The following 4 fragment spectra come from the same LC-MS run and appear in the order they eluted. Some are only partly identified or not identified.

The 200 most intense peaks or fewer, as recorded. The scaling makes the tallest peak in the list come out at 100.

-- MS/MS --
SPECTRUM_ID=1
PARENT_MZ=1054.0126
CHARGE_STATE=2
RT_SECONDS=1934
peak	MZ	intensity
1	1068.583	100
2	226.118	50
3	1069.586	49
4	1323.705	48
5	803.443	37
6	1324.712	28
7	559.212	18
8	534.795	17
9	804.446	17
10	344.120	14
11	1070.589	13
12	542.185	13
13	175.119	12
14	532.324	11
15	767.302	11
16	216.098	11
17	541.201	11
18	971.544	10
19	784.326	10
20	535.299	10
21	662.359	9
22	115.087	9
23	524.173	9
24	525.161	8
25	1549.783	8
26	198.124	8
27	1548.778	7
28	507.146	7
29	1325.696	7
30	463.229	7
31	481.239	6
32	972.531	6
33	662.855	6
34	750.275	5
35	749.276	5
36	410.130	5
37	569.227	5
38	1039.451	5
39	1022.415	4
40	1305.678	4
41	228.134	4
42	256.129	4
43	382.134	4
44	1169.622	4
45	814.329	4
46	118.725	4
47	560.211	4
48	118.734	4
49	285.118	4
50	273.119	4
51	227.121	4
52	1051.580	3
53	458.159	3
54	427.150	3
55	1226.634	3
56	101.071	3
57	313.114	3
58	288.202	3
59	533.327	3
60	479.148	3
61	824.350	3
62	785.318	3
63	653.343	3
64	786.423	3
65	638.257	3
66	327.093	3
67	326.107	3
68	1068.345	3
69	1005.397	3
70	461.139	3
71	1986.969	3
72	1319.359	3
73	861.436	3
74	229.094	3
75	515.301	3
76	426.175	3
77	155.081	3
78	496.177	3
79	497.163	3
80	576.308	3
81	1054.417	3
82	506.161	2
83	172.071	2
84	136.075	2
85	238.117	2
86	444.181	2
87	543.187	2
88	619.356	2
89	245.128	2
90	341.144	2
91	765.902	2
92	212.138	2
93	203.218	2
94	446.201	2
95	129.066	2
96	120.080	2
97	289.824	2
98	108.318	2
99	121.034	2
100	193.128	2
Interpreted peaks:
y1 +R: 175.119
y2 +L: 288.202
y4 +PF: 532.324
y5 +S: 619.356
y7 +PS: 803.443
y9 +PA: 971.544
y10 +P: 1068.583
y10 2+: 534.795
y11 +T: 1169.622
y12 +G: 1226.634
y13 +P: 1323.705
y13 2+: 662.359
b2 +TN: 216.098
b3 +G: 273.119
b5 +GN: 444.181
b6 +N(+0.98): 559.212
b8 +PQ: 784.326
b11 +PGT: 1039.451
y4-NH3: 515.301
y7-NH3: 786.423
y11-H2O 2+: 576.308
y13-H2O: 1305.678
y13-H2O 2+: 653.343
y15-H2O 2+: 765.902
b4-NH3: 313.114
b5-H2O: 426.175
b5-NH3: 427.150
b6-H2O: 541.201
b6-NH3: 542.185
b7-H2O: 638.257
b8-NH3: 767.302
b11-NH3: 1022.415
a3: 245.128
PG internal: 155.081
NG internal: 172.071
PQ-CO internal: 198.124
PQ internal: 226.118
NGG internal: 229.094
PGT-H2O internal: 238.117
PGT internal: 256.129
N(+0.98)PQ internal: 341.144
GGNN(+0.98) internal: 344.120
PQPGT internal: 481.239
immonium Q: 101.071
immonium F: 120.080
PQ internal isotope: 227.121
y4 isotope: 533.327
y10 2+ isotope: 535.299
b6-NH3 isotope: 543.187
b6 isotope: 560.211
y13 2+ isotope: 662.855
y7 isotope: 804.446
y10 isotope: 1069.586
y10 2nd isotope: 1070.589
y13 isotope: 1324.712
Match: TNGGNN(+0.98)PQPGTPPAPSSPFLR (0.98)

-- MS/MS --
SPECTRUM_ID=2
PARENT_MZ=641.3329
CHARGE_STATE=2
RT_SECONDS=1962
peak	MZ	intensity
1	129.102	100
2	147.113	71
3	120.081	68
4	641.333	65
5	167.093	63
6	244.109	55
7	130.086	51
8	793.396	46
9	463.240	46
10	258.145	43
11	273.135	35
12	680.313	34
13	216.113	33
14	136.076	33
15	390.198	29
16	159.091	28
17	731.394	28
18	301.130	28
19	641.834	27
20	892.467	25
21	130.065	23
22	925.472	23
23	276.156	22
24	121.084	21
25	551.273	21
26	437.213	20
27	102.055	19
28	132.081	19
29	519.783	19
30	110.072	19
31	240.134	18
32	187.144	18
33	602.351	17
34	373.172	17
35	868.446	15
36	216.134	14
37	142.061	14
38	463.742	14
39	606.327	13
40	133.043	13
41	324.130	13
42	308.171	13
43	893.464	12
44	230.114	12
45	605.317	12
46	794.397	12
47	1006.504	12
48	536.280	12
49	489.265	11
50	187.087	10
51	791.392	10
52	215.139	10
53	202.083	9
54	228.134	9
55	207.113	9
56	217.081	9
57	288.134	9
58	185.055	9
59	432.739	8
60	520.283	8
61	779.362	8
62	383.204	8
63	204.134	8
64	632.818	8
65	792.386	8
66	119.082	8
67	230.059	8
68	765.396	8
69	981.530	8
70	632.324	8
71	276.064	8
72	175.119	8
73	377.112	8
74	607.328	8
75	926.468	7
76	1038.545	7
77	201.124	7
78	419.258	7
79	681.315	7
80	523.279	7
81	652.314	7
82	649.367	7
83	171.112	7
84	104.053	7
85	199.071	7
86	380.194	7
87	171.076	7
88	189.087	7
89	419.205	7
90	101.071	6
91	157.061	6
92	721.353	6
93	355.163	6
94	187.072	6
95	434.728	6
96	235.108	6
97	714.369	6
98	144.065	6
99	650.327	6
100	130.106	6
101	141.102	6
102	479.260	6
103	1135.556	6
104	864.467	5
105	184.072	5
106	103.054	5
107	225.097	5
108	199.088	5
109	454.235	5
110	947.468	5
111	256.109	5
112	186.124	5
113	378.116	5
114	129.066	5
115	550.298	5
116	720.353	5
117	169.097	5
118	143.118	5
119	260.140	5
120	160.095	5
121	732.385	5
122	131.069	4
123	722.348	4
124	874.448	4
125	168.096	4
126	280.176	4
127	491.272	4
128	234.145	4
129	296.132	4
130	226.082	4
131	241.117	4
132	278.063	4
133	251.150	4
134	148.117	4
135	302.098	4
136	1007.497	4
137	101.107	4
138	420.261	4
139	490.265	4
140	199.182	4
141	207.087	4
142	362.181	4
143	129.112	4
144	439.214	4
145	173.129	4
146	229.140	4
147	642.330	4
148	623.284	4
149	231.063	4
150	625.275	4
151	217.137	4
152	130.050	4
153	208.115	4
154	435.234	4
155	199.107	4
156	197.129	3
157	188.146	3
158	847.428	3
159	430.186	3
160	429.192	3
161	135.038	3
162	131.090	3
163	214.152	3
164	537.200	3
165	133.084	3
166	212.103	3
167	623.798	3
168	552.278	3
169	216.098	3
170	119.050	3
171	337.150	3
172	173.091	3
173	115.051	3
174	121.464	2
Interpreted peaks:
y1 +K: 147.113
y2 +E: 276.156
y3 +N: 390.198
y4 +V: 489.265
y5 +L: 602.351
y6 +E: 731.394
y7 +H(+57.02): 925.472
y7 2+: 463.240
y8 +L: 1038.545
y8 2+: 519.783
b2 +GW: 244.109
b4 +LH(+57.02): 551.273
b5 +E: 680.313
b6 +L: 793.396
b7 +V: 892.467
b8 +N: 1006.504
b9 +E: 1135.556
y1-H2O: 129.102
y1-NH3: 130.086
y2-H2O: 258.145
y3-NH3: 373.172
y6-NH3: 714.369
y7-H2O 2+: 454.235
b7-H2O: 874.448
a2: 216.113
a4: 523.279
a7: 864.467
prec-H2O 2+: 632.324
prec-NH3 2+: 632.818
prec 2+: 641.333
LH(+57.02)-CO internal: 280.176
LH(+57.02) internal: 308.171
H(+57.02)E internal: 324.130
LH(+57.02)E-H2O internal: 419.205
LH(+57.02)E internal: 437.213
H(+57.02)ELV internal: 536.280
LH(+57.02)EL internal: 550.298
immonium K: 101.107
immonium E: 102.055
immonium H: 110.072
immonium W: 159.091
y1-NH3 isotope: 131.090
y1 isotope: 148.117
immonium W isotope: 160.095
y7 2+ isotope: 463.742
y4 isotope: 490.265
y8 2+ isotope: 520.283
b4 isotope: 552.278
prec 2+ isotope: 641.834
prec 2+ 2nd isotope: 642.330
b5 isotope: 681.315
b6 isotope: 794.397
b7 isotope: 893.464
y7 isotope: 926.468
Match: GWLH(+57.02)ELVNEK (0.75)

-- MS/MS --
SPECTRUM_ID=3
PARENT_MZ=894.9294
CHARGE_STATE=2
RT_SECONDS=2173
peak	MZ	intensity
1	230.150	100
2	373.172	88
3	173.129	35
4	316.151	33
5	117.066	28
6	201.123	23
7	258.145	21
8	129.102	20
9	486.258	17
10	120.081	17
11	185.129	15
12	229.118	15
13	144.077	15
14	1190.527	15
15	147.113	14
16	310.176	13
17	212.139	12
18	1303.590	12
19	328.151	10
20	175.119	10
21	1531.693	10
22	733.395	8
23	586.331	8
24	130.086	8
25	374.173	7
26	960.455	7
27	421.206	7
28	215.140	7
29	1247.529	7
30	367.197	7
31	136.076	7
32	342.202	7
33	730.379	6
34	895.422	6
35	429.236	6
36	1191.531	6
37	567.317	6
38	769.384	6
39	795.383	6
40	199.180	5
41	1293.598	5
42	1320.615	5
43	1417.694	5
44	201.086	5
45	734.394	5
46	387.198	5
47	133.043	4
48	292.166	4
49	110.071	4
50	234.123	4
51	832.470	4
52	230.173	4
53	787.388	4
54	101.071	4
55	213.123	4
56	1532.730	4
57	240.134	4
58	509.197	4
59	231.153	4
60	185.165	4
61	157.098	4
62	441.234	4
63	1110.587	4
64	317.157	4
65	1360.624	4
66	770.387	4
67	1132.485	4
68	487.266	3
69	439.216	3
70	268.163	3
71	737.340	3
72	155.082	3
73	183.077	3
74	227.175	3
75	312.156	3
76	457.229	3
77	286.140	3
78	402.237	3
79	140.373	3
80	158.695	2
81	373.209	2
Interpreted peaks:
y1 +K: 147.113
y2 +Y: 310.176
y3 +E: 439.216
y4 +K: 567.317
y5 +Y: 730.379
y7 +TE: 960.455
y9 +DD: 1190.527
y10 +L: 1303.590
y12 +DL: 1531.693
b2 +(+57.02)-SI: 258.145
b3 +D: 373.172
b4 +L: 486.258
y1-H2O: 129.102
y1-NH3: 130.086
y2-H2O: 292.166
y3-H2O: 421.206
b2-H2O: 240.134
a1: 117.066
a2: 230.150
LL-CO internal: 199.180
ID-CO internal: 201.123
LL internal: 227.175
ID internal: 229.118
IDL internal: 342.202
DLLD internal: 457.229
immonium Y: 136.076
a2 isotope: 231.153
b3 isotope: 374.173
b4 isotope: 487.266
y9 isotope: 1191.531
Match: (+57.02)-SIDLLDDTEYKEYK (0.75)

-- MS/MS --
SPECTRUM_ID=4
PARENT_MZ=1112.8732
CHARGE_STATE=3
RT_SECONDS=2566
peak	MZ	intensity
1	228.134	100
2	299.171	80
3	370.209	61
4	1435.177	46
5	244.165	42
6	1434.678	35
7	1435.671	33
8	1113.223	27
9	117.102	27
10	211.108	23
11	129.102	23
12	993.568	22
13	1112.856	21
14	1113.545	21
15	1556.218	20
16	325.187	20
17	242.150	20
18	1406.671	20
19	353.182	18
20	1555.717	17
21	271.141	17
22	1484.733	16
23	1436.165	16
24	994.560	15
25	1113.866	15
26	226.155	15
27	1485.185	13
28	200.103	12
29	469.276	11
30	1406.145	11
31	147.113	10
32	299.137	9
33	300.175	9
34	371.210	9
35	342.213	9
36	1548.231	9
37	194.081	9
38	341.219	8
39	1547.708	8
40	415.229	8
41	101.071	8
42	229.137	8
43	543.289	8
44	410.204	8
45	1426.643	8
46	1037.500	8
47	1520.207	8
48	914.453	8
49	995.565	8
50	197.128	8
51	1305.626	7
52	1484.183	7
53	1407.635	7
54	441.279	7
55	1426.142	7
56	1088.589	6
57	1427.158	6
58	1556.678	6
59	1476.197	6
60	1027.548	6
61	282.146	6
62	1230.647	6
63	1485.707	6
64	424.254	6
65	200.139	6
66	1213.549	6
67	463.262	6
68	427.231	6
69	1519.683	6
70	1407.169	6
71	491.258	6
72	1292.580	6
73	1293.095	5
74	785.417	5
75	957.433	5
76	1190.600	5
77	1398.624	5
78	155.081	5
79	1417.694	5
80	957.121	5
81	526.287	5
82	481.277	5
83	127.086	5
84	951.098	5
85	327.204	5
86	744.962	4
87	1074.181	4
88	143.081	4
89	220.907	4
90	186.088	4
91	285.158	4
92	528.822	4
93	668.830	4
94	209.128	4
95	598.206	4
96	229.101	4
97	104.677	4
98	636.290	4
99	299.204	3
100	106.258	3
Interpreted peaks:
y1 +K: 147.113
y2 +P: 244.165
y4 +GN: 415.229
y5 +Q: 543.289
y7 +EL: 785.417
y8 +E: 914.453
y9 +I: 1027.548
y10 +Y: 1190.600
y11 +D: 1305.626
y19 2+: 1037.500
y26 2+: 1406.145
y27 2+ +G: 1434.678
b2 +VQ: 228.134
b3 +A: 299.171
b4 +A: 370.209
b5 +V: 469.276
y1-H2O: 129.102
y2-H2O: 226.155
y27-NH3 2+: 1426.142
b2-NH3: 211.108
b3-NH3: 282.146
b4-NH3: 353.182
a2: 200.139
a4: 342.213
a5: 441.279
GP-CO internal: 127.086
AA internal: 143.081
GP internal: 155.081
GQ internal: 186.088
QA internal: 200.103
PM internal: 229.101
LQ internal: 242.150
QAA internal: 271.141
AVGP internal: 325.187
immonium Q: 101.071
b2 isotope: 229.137
b3 isotope: 300.175
b4 isotope: 371.210
y27-NH3 2+ isotope: 1426.643
y27 2+ isotope: 1435.177
y27 2+ 2nd isotope: 1435.671
y27 2+ 3rd isotope: 1436.165
Match: VQAAVGPMTESLGQGQGQAAKDYIEELQGNPK with a sodium ion in place of a proton (+21.982 Da); the site is not settled (0.40)

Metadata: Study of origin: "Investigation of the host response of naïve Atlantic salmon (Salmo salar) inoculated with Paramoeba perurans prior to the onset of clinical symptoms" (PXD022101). organism=Salmo salar. Naive Atlantic salmon were challenged with the amoeba Paramoeba perurans, the cause of amoebic gill disease, and gill and serum were sampled from unchallenged controls and at 2, 3, 4, 7, 9, 11 and 14 days post-inoculation (four fish per timepoint). Label-free proteomics compared each timepoint with naive controls to characterise the early host immune response. This deposit holds serum runs only. The protease used was trypsin. Mass spectrometer Q Exactive, fragmentation HCD.